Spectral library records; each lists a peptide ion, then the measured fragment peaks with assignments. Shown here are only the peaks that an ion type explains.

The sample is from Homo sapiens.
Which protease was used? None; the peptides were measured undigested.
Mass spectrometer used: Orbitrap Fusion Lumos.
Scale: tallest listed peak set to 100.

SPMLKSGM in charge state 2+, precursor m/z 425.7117
{104.053, 3} [imm M]; {150.058, 5} [y_1]; {157.097, 27} [a_2]; {185.092, 11} [b_2]; {201.105, 10} [int(PM-28)];
{207.080, 2} [y_2]; {229.100, 5} [int(PM)]; {242.186, 8} [int(LK)]; {294.110, 2} [y_3]; {298.121, 3} [b_3-18];
{316.131, 2} [b_3]; {329.217, 2} [int(LKS)]; {342.183, 2} [b_7-18(2+)]; {373.226, 5} [int(MLK)]; {422.206, 22} [y_4];
{429.216, 1} [b_4]; {460.258, 7} [int(MLKS)]; {470.276, 2} [int(PMLK)]; {517.280, 5} [y_5-18]; {535.290, 42} [y_5];
{557.308, 2} [b_5]; {648.318, 2} [y_6-18]; {666.330, 51} [y_6]; {701.363, 1} [b_7]; {763.386, 100} [y_7];
{850.414, 3} [prec]
Confidence: 99%

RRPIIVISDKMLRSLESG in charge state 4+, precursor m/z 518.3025
{163.071, 7} [y_2]; {648.328, 1} [y_6]; {735.497, 3} [b_6]; {761.414, 5} [y_7]; {848.581, 3} [b_7];
{892.455, 5} [y_8]; {935.611, 3} [b_8]; {1050.639, 24} [b_9]; {1160.720, 2} [b_10-18]; {1178.734, 8} [b_10];
{1291.757, 5} [b_11-18]; {1309.774, 4} [b_11]; {1665.989, 5} [b_14]; {1751.076, 13} [a_15]; {1761.058, 2} [b_15-18];
{1779.075, 13} [b_15]; {1880.121, 17} [a_16]; {1891.105, 5} [b_16-17]; {1908.115, 100} [b_16]; {1977.136, 9} [b_17-18];
{1995.146, 28} [b_17]; {2070.179, 71} [prec]
Confidence: 99%

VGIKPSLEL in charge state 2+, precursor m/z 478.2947
{102.055, 22} [imm E]; {129.102, 41} [a_2]; {132.102, 76} [y_1]; {143.118, 2} [int(GI-28)]; {157.097, 11} [b_2];
{171.113, 3} [int(GI)]; {185.092, 2} [int(PS)]; {243.133, 73} [y_2-18]; {261.144, 5} [y_2]; {270.180, 11} [b_3];
{280.164, 8} [int(PSL-18)]; {298.175, 12} [int(PSL)]; {299.205, 2} [int(GIK)]; {339.241, 2} [int(IKP)]; {381.249, 4} [b_4-17];
{398.275, 4} [b_4]; {426.270, 15} [int(IKPS)]; {427.218, 42} [int(PSLE)]; {558.312, 32} [y_5]; {564.349, 8} [b_6-18];
{582.359, 28} [b_6]; {667.450, 39} [a_7]; {668.398, 11} [y_6-18]; {677.434, 9} [b_7-18]; {686.406, 15} [y_6];
{695.444, 100} [b_7]; {796.496, 4} [a_8]; {799.499, 4} [y_7]; {824.488, 80} [b_8]; {856.509, 42} [y_8]
Confidence: 99%

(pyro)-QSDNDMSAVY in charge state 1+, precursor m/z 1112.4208
{199.071, 1} [b_2]; {230.077, 4} [int(DN)]; {272.105, 1} [int(MSA-18)]; {281.149, 1} [y_2]; {290.116, 1} [int(MSA)];
{314.097, 2} [b_3]; {345.103, 2} [int(DND)]; {400.145, 3} [a_4]; {428.140, 8} [b_4]; {525.156, 9} [b_5-18];
{526.141, 25} [b_5-17]; {543.167, 100} [b_5]; {674.208, 3} [b_6]; {743.229, 8} [b_7-18]; {744.214, 2} [b_7-17];
{761.245, 2} [b_7]; {814.263, 3} [b_8-18]
Confidence: 99%

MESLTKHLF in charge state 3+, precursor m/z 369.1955
{120.081, 100} [imm F]; {166.086, 49} [y_1]; {233.095, 23} [a_2]; {261.090, 13} [b_2]; {279.170, 18} [y_2];
{330.111, 3} [b_3-18]; {348.122, 6} [b_3]; {349.198, 15} [int(TKH-18)]; {367.208, 10} [int(TKH)]; {379.244, 6} [int(KHL)];
{416.228, 41} [y_3]; {480.292, 28} [int(LTKH)]; {544.323, 18} [y_4]; {627.362, 5} [y_5-18]; {645.371, 60} [y_5];
{758.456, 25} [y_6]; {809.393, 8} [b_7-18]; {827.469, 12} [y_7-18]; {845.486, 29} [y_7]; {956.518, 45} [y_8-18];
{974.529, 10} [y_8]
Confidence: 99%